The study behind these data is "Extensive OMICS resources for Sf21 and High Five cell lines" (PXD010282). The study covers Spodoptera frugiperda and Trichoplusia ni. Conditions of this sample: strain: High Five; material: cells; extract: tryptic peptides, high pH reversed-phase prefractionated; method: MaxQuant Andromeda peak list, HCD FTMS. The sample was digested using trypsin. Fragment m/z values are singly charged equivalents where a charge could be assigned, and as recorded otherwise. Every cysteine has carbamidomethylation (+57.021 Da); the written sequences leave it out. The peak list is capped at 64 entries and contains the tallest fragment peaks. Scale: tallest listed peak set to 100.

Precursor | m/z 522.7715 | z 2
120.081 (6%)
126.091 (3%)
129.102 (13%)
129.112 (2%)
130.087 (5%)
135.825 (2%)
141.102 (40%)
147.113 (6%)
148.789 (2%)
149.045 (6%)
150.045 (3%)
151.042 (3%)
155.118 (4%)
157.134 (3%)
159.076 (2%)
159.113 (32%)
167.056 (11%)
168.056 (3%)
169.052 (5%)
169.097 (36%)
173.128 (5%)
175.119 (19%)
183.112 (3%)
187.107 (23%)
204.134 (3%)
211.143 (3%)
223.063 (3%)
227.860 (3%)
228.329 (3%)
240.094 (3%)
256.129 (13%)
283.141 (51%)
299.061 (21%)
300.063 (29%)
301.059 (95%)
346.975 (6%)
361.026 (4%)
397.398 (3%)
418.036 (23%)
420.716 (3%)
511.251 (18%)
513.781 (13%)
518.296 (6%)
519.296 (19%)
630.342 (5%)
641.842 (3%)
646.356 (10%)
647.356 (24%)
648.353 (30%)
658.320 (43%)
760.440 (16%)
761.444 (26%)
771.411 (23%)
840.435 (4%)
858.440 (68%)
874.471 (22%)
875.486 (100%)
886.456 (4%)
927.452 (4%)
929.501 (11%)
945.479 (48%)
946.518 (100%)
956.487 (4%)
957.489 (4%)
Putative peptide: VSSLFSNYK, probability 0.99
Elemental formula: C48H73N11O15 | Calculated monoisotopic mass: 1043.5288 Da | Bond coverage: 6 of 8 | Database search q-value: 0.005 | Protein: Uncharacterized aarF domain-containing protein kinase 1 (LOC113497928, A0A7E5VYX2) | Taxon: Trichoplusia ni | Measured neutral mass: 1043.528 Da | Order not shown by the fragments: S6-Y8
Ion assignments: y1 = 147.113, y4 = 511.251, y4^2 = 256.129, y5 = 658.320, y6 = 771.411, y7 = 858.440, y8 = 945.479, b2 = 187.107, y1-H2O = 129.102, y1-NH3 = 130.087, y7-H2O = 840.435, y7-H2O^2 = 420.716, y8-H2O = 927.452, b2-H2O = 169.097, a2 = 159.113, imm(F) = 120.081